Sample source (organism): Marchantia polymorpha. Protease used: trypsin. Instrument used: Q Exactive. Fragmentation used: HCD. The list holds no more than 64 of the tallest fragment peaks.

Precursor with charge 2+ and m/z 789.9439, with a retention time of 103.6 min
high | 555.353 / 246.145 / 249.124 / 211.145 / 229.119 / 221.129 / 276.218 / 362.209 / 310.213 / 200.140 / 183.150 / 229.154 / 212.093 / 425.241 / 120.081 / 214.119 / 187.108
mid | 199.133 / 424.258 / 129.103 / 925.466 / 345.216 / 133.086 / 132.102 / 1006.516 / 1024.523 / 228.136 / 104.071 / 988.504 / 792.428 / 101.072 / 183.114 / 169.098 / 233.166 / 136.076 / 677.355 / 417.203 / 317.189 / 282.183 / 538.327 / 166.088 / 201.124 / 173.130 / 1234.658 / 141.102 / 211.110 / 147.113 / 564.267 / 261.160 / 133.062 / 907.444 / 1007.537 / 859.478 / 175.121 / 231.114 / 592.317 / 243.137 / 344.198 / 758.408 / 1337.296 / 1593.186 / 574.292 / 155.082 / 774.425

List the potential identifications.
* TFLFTSLDVPLVNL (secure)

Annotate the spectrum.
132.10 y1, 246.15 y2, 345.22 y3, 555.35 y5, 249.12 b2, 362.21 b3, 925.47 b8, 1024.52 b9, 1234.66 b11, 228.14 y2-18, 229.12 y2-17, 538.33 y5-17, 231.11 b2-18, 344.20 b3-18, 592.32 b5-18, 792.43 b7-18, 907.44 b8-18, 1006.52 b9-18, 221.13 a2, 173.13 SL-28 internal, 183.11 SL-18 internal, 183.15 PL-28 internal, 201.12 SL internal, 211.15 PL internal, 214.12 VN internal, 233.17 FL-28 internal, 261.16 FL internal, 310.21 VPL internal, 424.26 PLVN internal, 425.24 LDVP internal, 120.08 Imm-F

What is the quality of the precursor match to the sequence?
Error in ppm: +1.7 (calculated m/z 789.9425).

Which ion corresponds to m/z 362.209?
Peak m/z 362.209 -> b3: the first 3 residues (TFL), charge 1+.

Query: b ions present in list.
b2, b3, b8, b9 and b11.